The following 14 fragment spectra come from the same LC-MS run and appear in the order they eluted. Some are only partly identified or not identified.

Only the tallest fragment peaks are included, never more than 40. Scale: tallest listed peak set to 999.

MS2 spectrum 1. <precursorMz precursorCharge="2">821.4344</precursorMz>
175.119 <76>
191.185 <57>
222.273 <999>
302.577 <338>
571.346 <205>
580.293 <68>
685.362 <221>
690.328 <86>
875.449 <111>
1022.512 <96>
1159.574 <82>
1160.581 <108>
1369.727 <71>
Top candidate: SGKPLHFK[Carbamidomethyl]GSSFHR, probability 30%; or SGKPLHFKGSSFH[Carbamidomethyl]R, probability 5%; or anything else, probability 65%
Too few site-determining ions to place the modification firmly.
Measured neutral mass: 1640.854 Da
Fragment matches (top candidate):
- 175.119: y1 +R
- 690.328: y6
- 875.449: y7 +K[Carbamidomethyl]
- 1022.512: y8 +F
- 1159.574: y9 +H
- 580.293: y9²⁺
- 1369.727: y11 +PL
- 685.362: y11²⁺
- 1160.581: y9+i

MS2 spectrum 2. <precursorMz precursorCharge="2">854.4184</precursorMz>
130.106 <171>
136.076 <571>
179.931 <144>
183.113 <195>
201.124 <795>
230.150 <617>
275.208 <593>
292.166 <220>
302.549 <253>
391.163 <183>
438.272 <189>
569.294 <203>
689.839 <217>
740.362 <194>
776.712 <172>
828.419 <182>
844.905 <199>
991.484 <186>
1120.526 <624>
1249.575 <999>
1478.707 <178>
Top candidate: EVTKEEYNEFYKK at M+1, probability 99%
Organism: Cajanus cajan | Measured neutral mass: 1706.822 Da (M+1 peak)
Fragment matches:
- 275.208: y2 +KK
- 438.272: y3 +Y
- 828.419: y6 +NEF
- 991.484: y7 +Y
- 1120.526: y8 +E
- 1249.575: y9 +E
- 1478.707: y11 +TK
- 569.294: b5-H2O
- 201.124: a2
- 844.905: prec-H2O²⁺
- 230.150: internal-TK
- 292.166: internal-YK
- 136.076: imm(Y)

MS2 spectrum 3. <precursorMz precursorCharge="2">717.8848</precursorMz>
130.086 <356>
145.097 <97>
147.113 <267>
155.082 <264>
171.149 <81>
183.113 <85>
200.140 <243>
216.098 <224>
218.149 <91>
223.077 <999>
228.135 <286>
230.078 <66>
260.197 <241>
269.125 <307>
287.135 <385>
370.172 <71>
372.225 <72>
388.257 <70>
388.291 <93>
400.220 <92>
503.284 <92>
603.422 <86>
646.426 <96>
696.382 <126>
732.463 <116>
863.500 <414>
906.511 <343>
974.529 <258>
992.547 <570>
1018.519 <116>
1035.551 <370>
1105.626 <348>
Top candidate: ATNLEMESK[Carbamyl]LKK, probability 35%; or ATNLEMESKLK[Carbamyl]K, probability 5%; or anything else, probability 60%
Too few site-determining ions to place the modification firmly.
Measured neutral mass: 1433.755 Da
Fragment matches (top candidate):
- 147.113: y1 +K
- 388.291: y3 +LK
- 646.426: y5 +SK[Carbamyl]
- 906.511: y7 +ME
- 1035.551: y8 +E
- 287.135: b3 +ATN
- 400.220: b4 +L
- 130.086: y1-NH3
- 1018.519: y8-NH3
- 155.082: b2-H2O
- 269.125: b3-H2O
- 145.097: a2
- 372.225: a4

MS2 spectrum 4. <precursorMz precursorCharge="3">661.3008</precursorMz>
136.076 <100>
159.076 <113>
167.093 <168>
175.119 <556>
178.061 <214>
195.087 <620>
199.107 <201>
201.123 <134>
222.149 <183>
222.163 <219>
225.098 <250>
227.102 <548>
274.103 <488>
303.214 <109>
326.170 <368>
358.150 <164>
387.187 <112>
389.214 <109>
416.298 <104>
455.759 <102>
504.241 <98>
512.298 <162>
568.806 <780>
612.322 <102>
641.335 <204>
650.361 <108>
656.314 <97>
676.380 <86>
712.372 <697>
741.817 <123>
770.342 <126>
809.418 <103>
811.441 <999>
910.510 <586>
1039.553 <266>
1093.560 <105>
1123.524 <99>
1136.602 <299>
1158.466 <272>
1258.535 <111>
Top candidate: TGDLISHVSEGDHEDVDR at M+1, probability 90%
Organism: Cajanus cajan | Measured neutral mass: 1980.881 Da (M+1 peak)
Fragment matches:
- 175.119: y1 +R
- 389.214: y3 +VD
- 504.241: y4 +D
- 770.342: y6 +HE
- 1158.466: y10
- 159.076: b2 +TG
- 274.103: b3 +D
- 387.187: b4 +L

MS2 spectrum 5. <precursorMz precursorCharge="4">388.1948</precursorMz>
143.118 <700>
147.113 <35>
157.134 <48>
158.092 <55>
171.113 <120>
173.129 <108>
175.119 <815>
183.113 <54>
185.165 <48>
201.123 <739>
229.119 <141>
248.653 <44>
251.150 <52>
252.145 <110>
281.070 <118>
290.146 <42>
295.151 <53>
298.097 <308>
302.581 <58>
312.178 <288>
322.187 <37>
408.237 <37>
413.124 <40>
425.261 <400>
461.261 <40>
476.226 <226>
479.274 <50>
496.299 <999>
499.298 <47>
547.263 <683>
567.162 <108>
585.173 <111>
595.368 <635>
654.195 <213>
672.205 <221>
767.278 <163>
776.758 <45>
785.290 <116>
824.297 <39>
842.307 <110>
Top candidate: GLC[Carbamidomethyl]HN[Deamidated]GDSIVALHR, probability 90%
Organism: Cajanus cajan | Measured neutral mass: 1548.750 Da
Fragment matches:
- 175.119: y1 +R
- 312.178: y2 +H
- 425.261: y3 +L
- 496.299: y4 +A
- 248.653: y4²⁺
- 595.368: y5 +V
- 171.113: b2 +GL
- 842.307: b8
- 158.092: y1-NH3
- 295.151: y2-NH3
- 408.237: y3-NH3
- 479.274: y4-NH3
- 824.297: b8-H2O
- 143.118: a2
- 173.129: internal-SI-CO
- 183.113: internal-SI-H2O
- 201.123: internal-SI
- 251.150: internal-LH
- 298.097: internal-C[Carbamidomethyl]H
- 322.187: internal-ALH
- 413.124: internal-C[Carbamidomethyl]HN[Deamidated]

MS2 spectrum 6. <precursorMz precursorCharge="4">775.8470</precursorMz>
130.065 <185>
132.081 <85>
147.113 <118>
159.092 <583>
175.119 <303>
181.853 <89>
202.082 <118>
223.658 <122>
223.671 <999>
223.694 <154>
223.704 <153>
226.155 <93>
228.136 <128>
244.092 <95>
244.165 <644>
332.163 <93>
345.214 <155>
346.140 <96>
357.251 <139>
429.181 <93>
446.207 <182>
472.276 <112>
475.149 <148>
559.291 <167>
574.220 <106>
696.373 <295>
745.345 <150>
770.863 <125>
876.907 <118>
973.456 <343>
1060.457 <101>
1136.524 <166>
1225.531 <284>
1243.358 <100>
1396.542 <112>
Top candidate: WTGENTDKQSAEPDTTLDNEEHEDLPK at M+1, probability 90%
Organism: Cajanus cajan | Measured neutral mass: 3099.359 Da (M+1 peak)
Fragment matches:
- 147.113: y1 +K
- 244.165: y2 +P
- 357.251: y3 +L
- 472.276: y4 +D
- 1225.531: y10
- 770.863: y13²⁺ +TTL
- 876.907: y15²⁺ +PD
- 1060.457: b9
- 226.155: y2-H2O
- 159.092: imm(W)

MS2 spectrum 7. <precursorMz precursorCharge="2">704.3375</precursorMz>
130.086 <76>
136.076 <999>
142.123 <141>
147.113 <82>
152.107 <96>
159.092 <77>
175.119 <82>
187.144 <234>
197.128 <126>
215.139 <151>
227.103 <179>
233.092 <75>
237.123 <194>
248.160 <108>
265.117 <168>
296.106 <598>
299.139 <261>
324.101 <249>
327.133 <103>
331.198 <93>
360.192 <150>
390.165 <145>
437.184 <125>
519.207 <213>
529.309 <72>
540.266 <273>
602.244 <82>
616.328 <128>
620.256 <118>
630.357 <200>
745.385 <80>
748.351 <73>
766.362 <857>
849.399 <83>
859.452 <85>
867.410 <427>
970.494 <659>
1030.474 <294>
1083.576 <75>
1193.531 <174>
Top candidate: no reliable match
Measured neutral mass: 1406.660 Da

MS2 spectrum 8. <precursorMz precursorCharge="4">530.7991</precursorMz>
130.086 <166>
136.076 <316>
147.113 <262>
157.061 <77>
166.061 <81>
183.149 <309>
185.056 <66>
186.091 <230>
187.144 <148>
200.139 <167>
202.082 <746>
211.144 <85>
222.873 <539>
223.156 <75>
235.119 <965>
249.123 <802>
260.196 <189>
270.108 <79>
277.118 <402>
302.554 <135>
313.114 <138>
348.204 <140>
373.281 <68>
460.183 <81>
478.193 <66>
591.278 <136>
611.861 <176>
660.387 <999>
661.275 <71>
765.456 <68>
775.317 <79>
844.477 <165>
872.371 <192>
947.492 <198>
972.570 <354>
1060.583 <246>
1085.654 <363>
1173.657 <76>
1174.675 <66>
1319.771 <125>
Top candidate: FESNIPIPHIKEN[Deamidated]QVLIK, probability 70%; or FESNIPIPHIKENQ[Deamidated]VLIK, probability 25%
Too few site-determining ions to place the modification firmly.
Organism: Cajanus cajan | Measured neutral mass: 2119.167 Da
Fragment matches (top candidate):
- 147.113: y1 +K
- 260.196: y2 +I
- 373.281: y3 +L
- 187.144: y3²⁺
- 844.477: y7
- 972.570: y8 +K
- 1085.654: y9 +I
- 611.861: y10²⁺ +H
- 1319.771: y11 +P
- 660.387: y11²⁺
- 765.456: y13²⁺ +PI
- 277.118: b2 +FE
- 478.193: b4 +SN
- 591.278: b5 +I
- 130.086: y1-NH3
- 460.183: b4-H2O
- 249.123: a2
- 183.149: internal-IP-CO
- 202.082: internal-SN
- 211.144: internal-IP
- 235.119: internal-PH
- 348.204: internal-IPH

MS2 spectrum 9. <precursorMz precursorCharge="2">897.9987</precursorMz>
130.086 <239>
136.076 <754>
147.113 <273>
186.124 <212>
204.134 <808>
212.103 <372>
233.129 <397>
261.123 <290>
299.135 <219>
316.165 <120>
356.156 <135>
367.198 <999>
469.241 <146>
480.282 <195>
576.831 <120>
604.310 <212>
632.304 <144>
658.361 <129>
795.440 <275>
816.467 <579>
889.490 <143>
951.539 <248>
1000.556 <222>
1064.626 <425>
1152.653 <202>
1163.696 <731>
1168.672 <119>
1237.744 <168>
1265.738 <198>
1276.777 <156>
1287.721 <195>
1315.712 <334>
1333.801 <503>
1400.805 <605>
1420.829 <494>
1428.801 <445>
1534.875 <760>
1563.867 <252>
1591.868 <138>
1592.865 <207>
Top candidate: no confident match
Measured neutral mass: 1793.983 Da

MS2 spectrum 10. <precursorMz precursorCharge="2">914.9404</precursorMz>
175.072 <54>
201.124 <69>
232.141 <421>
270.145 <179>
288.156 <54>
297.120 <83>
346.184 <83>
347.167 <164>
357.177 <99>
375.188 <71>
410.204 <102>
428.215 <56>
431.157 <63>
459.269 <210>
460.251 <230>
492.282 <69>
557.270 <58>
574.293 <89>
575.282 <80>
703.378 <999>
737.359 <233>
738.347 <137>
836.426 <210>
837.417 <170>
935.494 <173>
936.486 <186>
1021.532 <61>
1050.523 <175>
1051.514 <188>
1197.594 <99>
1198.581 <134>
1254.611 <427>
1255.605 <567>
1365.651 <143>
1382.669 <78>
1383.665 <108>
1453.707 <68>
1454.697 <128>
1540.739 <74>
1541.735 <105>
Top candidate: SSLSAQGFDVVYDIN[Deamidated]GR, probability 98%
Organism: Cajanus cajan | Measured neutral mass: 1827.866 Da
Fragment matches:
- 232.141: y2 +GR
- 347.167: y3 +N[Deamidated]
- 460.251: y4 +I
- 575.282: y5 +D
- 738.347: y6 +Y
- 837.417: y7 +V
- 936.486: y8 +V
- 1051.514: y9 +D
- 1198.581: y10 +F
- 1255.605: y11 +G
- 1383.665: y12 +Q
- 1454.697: y13 +A
- 1541.735: y14 +S
- 175.072: b2 +SS
- 288.156: b3 +L
- 375.188: b4 +S
- 574.293: b6 +AQ
- 1254.611: b12
- 557.270: y5-H2O
- 1365.651: y12-H2O
- 270.145: b3-H2O
- 357.177: b4-H2O
- 428.215: b5-H2O
- 201.124: internal-SL

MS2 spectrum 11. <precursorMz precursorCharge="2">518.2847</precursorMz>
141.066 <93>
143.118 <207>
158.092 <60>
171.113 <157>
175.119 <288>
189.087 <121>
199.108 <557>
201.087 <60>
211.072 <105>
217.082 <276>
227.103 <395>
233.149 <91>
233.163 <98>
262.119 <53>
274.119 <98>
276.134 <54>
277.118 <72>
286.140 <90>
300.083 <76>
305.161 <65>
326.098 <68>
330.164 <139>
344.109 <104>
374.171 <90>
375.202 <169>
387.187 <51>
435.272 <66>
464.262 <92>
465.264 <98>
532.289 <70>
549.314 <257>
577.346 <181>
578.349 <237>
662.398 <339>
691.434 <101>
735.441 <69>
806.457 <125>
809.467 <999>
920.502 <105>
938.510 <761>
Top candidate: PEFLNFLR, probability 99%
Organism: Cajanus cajan | Measured neutral mass: 1034.555 Da
Fragment matches:
- 175.119: y1 +R
- 435.272: y3 +FL
- 549.314: y4 +N
- 662.398: y5 +L
- 809.467: y6 +F
- 938.510: y7 +E
- 227.103: b2 +PE
- 374.171: b3 +F
- 158.092: y1-NH3
- 532.289: y4-NH3
- 920.502: y7-H2O
- 199.108: a2
- 262.119: internal-NF
- 277.118: internal-EF
- 375.202: internal-FLN

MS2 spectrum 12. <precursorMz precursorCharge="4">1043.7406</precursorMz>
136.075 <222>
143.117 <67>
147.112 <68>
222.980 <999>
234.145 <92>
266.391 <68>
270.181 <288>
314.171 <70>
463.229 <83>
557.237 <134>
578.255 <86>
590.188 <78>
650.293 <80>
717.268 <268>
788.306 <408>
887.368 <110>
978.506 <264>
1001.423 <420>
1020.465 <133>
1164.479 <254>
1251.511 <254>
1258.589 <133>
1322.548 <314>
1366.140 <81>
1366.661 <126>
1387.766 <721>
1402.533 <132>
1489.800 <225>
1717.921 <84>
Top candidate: NGKYDEALEKFESILGSKPEPEEASVASYNVAC[Carbamidomethyl]C[Carbamidomethyl]YSK at M+2, probability 90%
Organism: Cajanus cajan | Measured neutral mass: 4170.933 Da (M+2 peak)
Fragment matches:
- 147.112: y1 +K
- 234.145: y2 +S
- 557.237: y4 +C[Carbamidomethyl]Y
- 717.268: y5 +C[Carbamidomethyl]
- 788.306: y6 +A
- 887.368: y7 +V
- 1001.423: y8 +N
- 1164.479: y9 +Y
- 1251.511: y10 +S
- 1322.548: y11 +A
- 463.229: b4
- 578.255: b5 +D
- 1020.465: b9
- 1258.589: b34³⁺
- 1366.661: b25-NH3²⁺
- 314.171: internal-EAL
- 136.075: imm(Y)

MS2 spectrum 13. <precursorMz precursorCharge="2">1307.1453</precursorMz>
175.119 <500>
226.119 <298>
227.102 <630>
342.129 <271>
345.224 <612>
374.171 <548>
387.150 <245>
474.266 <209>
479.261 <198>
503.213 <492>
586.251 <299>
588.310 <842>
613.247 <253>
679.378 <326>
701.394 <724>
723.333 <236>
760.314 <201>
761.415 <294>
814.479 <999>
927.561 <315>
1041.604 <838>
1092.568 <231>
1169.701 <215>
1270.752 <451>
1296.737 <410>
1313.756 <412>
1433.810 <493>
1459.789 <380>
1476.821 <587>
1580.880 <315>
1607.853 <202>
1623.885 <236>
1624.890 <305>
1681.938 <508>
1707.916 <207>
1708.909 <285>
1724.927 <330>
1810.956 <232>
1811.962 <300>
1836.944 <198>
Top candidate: AAEDPEFETFYTK[Carbamyl]NILLNEGIR, probability 75%; or anything else, probability 25%
Measured neutral mass: 2612.276 Da
Fragment matches:
- 175.119: y1 +R
- 345.224: y3 +GI
- 474.266: y4 +E
- 588.310: y5 +N
- 701.394: y6 +L
- 814.479: y7 +L
- 927.561: y8 +I
- 1041.604: y9 +N
- 1313.756: y11 +TK[Carbamyl]
- 1476.821: y12 +Y
- 1623.885: y13 +F
- 1724.927: y14 +T
- 387.150: b4
- 613.247: b6 +PE
- 760.314: b7 +F
- 1296.737: y11-NH3
- 1459.789: y12-NH3
- 1707.916: y14-NH3
- 1836.944: y15-NH3
- 227.102: internal-PE
- 342.129: internal-EDP
- 374.171: internal-PEF
- 503.213: internal-PEFE
- 1624.890: y13+i
- 1708.909: y14-NH3+i

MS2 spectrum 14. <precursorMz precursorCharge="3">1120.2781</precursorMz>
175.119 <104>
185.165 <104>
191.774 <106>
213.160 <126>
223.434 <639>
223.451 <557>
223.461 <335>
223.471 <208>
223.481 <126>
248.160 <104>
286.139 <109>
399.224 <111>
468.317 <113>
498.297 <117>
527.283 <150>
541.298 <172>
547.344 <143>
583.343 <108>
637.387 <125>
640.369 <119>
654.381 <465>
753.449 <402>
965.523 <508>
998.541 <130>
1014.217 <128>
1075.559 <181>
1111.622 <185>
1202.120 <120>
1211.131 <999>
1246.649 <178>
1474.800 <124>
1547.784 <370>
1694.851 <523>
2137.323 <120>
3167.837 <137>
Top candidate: LVIADVAALAPGTGTLTVFTNEKGGAIDDSVITK at M+1, probability 90%
Organism: Cajanus cajan | Measured neutral mass: 3357.812 Da (M+1 peak)
Fragment matches:
- 248.160: y2 +TK
- 547.344: y5 +SVI
- 1075.559: y11
- 1547.784: y15
- 1694.851: y16 +F
- 1211.131: y24²⁺
- 1246.649: y25²⁺ +A
- 213.160: b2 +LV
- 753.449: b8
- 1202.120: y24-H2O²⁺
- 185.165: a2
- 286.139: internal-ADV
- 399.224: internal-VIAD
- 527.283: internal-PGTGTL

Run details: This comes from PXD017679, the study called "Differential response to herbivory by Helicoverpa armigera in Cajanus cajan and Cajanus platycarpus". This sample is of Cajanus cajan origin. Recorded for this sample: material: leaf. Peptides were generated by digestion with trypsin. The instrument was Q Exactive HF.